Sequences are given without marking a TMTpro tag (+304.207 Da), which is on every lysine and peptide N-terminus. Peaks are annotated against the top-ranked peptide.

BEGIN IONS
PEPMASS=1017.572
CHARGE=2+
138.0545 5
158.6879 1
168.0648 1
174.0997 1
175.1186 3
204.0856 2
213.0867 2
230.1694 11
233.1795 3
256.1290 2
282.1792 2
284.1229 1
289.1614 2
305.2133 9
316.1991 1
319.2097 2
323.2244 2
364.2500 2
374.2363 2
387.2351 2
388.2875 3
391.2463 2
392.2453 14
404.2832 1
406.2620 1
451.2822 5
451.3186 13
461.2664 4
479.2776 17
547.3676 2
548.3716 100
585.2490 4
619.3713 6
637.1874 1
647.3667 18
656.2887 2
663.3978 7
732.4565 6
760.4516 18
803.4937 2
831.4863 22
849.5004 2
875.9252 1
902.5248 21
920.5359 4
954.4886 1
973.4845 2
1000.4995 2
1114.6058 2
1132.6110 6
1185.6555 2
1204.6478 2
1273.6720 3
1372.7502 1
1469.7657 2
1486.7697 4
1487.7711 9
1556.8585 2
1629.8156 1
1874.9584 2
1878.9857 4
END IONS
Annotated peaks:
  451.3186 y1+
  548.3716 y2+
  663.3978 y3+
  849.5004 y5+
  920.5359 y6+
  1132.6110 y8+
  392.2453 b1+
  479.2776 b2+
  647.3667 b4+
  760.4516 b5+
  831.4863 b6+
  902.5248 b7+
  1114.6058 b9+
  1486.7697 b13+
  461.2664 b2-H2O+
  364.2500 a1+
  451.2822 a2+
  619.3713 a4+
  732.4565 a5+
  803.4937 a6+
  213.0867 int(PD)
  256.1290 int(SPA)
  282.1792 int(PAL)
  284.1229 int(APD)
  585.2490 int(PDASVD)
  305.2133 whole tag
Matches:
1. SSPALAAPDASVDPK (99%)
Modifications: only the fixed ones
Monoisotopic mass: 2033.1290 Da
Cleavages seen: 11 of 14
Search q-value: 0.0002
Protein: AT-rich interactive domain-containing protein 1B (Arid1b, E9Q4N7)
Organism: Mus musculus
Residues whose order the peaks leave open: P3-A4, P8-D9, S11-V12

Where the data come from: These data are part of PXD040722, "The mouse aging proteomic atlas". Origin (species): Mus musculus. Experimental condition: strain: C57BL/6J; genotype: wild type; mixed in run: ages 6, 15, 24 and 30 months. The digesting enzyme was trypsin. MS/MS acquired on Orbitrap Fusion Lumos.